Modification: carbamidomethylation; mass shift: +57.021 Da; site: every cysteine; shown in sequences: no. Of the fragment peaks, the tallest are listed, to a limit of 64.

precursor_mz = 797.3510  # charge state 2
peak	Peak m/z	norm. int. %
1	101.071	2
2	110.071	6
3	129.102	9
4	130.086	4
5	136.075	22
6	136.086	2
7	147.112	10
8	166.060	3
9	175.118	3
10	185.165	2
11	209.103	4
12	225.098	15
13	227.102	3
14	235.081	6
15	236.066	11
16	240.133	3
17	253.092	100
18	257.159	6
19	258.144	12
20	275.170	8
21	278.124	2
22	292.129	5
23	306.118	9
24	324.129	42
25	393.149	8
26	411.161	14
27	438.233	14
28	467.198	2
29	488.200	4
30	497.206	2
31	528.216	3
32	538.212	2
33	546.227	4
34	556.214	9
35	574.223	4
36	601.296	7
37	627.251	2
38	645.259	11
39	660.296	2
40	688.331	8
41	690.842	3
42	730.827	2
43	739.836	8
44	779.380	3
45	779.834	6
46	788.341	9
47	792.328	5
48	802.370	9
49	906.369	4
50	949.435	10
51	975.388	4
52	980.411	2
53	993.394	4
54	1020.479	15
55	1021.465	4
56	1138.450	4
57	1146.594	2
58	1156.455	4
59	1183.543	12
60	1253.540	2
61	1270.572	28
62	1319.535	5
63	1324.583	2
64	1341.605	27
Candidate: DHASYAFNSYYQK (near certain, 99%)
Modified residues: none
Elemental formula: C73H96N18O23
Calculated monoisotopic mass: 1592.6896 Da
Precursor mass error: -1.3 ppm
Precursor neutral mass: 1592.687 Da
Fragment matches: {"y1 +K": 147.112, "y2 +Q": 275.170, "y3 +Y": 438.233, "y4 +Y": 601.296, "y5 +S": 688.331, "y6 +N": 802.370, "y7 +F": 949.435, "y8 +A": 1020.479, "y9 +Y": 1183.543, "y10 +S": 1270.572, "y11 +A": 1341.605, "y12 2+ +H": 739.836, "b2 +DH": 253.092, "b3 +A": 324.129, "b4 +S": 411.161, "b5 +Y": 574.223, "b6 +A": 645.259, "b7 +F": 792.328, "b8 +N": 906.369, "b9 +S": 993.394, "b9 2+": 497.206, "b10 +Y": 1156.455, "b11 +Y": 1319.535, "y1-H2O": 129.102, "y1-NH3": 130.086, "y2-H2O": 257.159, "y2-NH3": 258.144, "y10-NH3": 1253.540, "y11-NH3": 1324.583, "y12-H2O 2+": 730.827, "b2-H2O": 235.081, "b3-H2O": 306.118, "b4-H2O": 393.149, "b5-H2O": 556.214, "b6-H2O": 627.251, "b9-H2O": 975.388, "b9-H2O 2+": 488.200, "b10-H2O": 1138.450, "a2": 225.098, "a5": 546.227, "prec-H2O 2+": 788.341, "internal HA": 209.103, "internal YQ": 292.129, "immonium Q": 101.071, "immonium H": 110.071, "immonium Y": 136.075}

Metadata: Species of origin: Marchantia polymorpha. Recorded for this sample: run type: fraction series; material: thallus with rhizoids; pooled conditions: Tak-1, Tak-2, Mpfer-1, Mpmri-1; extract: strong cation exchange fractionation; fraction: SCX fraction 8. The protease used was trypsin. Setup: Q Exactive Plus, HCD.